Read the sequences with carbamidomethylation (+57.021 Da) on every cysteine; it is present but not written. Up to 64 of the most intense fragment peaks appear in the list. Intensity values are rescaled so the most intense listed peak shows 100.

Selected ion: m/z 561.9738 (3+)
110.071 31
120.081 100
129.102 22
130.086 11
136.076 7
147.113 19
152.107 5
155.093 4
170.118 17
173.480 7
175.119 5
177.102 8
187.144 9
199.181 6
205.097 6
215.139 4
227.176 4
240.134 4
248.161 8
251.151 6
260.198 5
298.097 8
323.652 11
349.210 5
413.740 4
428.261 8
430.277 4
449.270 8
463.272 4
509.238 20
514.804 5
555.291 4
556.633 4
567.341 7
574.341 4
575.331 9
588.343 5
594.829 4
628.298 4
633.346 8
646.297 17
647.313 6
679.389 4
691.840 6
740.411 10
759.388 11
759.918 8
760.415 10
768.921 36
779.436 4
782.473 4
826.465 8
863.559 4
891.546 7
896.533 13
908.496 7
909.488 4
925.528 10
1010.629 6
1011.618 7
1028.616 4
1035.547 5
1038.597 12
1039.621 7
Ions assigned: 147.113 y1 +K, 248.161 y2 +T, 349.210 y3 +T, 509.238 y4 +C, 646.297 y5 +H, 323.652 y5++, 759.388 y6 +L, 555.291 y10++, 633.346 y11++ +R, 740.411 y12++ +K(hib), 768.921 y13++ +G, 205.097 b2 +FG, 575.331 b4 +K(hib)R, 826.465 b7 +PPG, 413.740 b7++, 925.528 b8 +V, 463.272 b8++, 1038.597 b9 +L, 588.343 b10++ +H, 129.102 y1-H2O, 130.086 y1-NH3, 628.298 y5-H2O, 759.918 y13-H2O++, 760.415 y13-NH3++, 908.496 b8-NH3, 177.102 a2, 251.151 LH internal, 298.097 HC internal, 428.261 GK(hib)R internal, 110.071 immonium H, 120.081 immonium F
Matches:
1) FGK(hib)RPPGVLHCTTK - probable
Molecular formula: C75H122N22O20S
Theoretical neutral mass: 1682.8926 Da
Precursor error: +4.1 ppm
Backbone bonds with an ion: 11 of 13

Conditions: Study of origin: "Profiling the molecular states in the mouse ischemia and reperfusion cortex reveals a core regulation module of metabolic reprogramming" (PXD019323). Species sampled: Mus musculus. The peptides result from digestion with trypsin. Run on Q Exactive Plus, fragmented with HCD.